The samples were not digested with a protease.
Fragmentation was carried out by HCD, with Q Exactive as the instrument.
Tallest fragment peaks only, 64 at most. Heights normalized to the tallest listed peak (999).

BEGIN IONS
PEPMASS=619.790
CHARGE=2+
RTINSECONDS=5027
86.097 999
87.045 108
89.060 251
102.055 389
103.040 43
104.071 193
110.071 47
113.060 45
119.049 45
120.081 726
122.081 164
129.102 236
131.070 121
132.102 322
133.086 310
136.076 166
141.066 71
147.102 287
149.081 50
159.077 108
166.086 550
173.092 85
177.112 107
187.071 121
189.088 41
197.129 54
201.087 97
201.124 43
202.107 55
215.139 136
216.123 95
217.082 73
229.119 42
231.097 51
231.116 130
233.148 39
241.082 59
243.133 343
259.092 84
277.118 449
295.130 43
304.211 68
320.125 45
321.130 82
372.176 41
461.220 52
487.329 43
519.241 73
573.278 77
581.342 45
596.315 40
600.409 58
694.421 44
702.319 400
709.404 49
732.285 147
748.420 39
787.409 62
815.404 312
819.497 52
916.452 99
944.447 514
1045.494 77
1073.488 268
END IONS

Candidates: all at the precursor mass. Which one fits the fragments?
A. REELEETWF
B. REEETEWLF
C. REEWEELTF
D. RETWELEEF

Option: D; peptide: RETWELEEF. How many b and y ions match? 2 for A, 2 for B, 2 for C and 7 for D.

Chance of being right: 0.99
Annotation:
86.10: imm L/I
102.06: imm E
120.08: imm F
166.09: y1+
215.14: int. EL-CO
231.10: int. ET
241.08: int. EE-H2O
243.13: int. EL
259.09: int. EE
277.12: y2-H2O+
295.13: y2+
372.18: int. ELE
519.24: y4-H2O+
573.28: b4+
702.32: b5+
787.41: a6+
815.40: b6+
916.45: a7+
944.45: b7+
1045.49: a8+
1073.49: b8+